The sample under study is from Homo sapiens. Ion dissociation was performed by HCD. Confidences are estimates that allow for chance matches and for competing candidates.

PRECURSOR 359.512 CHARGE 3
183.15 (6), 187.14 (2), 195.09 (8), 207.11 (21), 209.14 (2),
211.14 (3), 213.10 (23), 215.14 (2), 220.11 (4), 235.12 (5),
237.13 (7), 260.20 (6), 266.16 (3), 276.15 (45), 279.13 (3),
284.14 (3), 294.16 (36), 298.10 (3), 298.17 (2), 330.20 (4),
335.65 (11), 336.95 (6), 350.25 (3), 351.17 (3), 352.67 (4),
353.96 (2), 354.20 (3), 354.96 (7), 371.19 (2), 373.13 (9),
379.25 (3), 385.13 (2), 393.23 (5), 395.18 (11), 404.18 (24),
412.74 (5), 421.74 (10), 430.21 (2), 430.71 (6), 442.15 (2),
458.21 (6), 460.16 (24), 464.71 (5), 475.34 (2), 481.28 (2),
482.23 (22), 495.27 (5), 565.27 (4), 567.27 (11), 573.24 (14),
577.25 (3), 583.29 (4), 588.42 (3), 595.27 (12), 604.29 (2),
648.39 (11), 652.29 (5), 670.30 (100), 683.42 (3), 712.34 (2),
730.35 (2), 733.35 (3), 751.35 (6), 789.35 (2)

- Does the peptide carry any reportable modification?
  Yes. To be listed: carbamidomethylation on C8.

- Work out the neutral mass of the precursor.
  Computed: 1075.514 Da. Method: (m/z − 1.00728) × 3.

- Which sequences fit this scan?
  LGVHPLSC[+57.0215]HG - 90%

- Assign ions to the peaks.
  {"internal PL-CO": 183.15, "y2-H2O": 195.09, "internal VH-CO": 209.14, "internal PL": 211.14, "y2": 213.10, "internal HP": 235.12, "internal VH": 237.13, "internal GVH": 294.16, "internal C[+57.0215]H": 298.10, "internal PLS": 298.17, "y6^2+": 335.65, "y3": 373.13, "internal SC[+57.0215]H": 385.13, "y7-H2O^2+": 395.18, "y7^2+": 404.18, "y4-H2O": 442.15, "internal PLSC[+57.0215]": 458.21, "y4": 460.16, "y9^2+": 482.23, "y5": 573.24, "internal PLSC[+57.0215]H": 595.27, "y6-H2O": 652.29, "y6": 670.30, "y7-H2O": 789.35}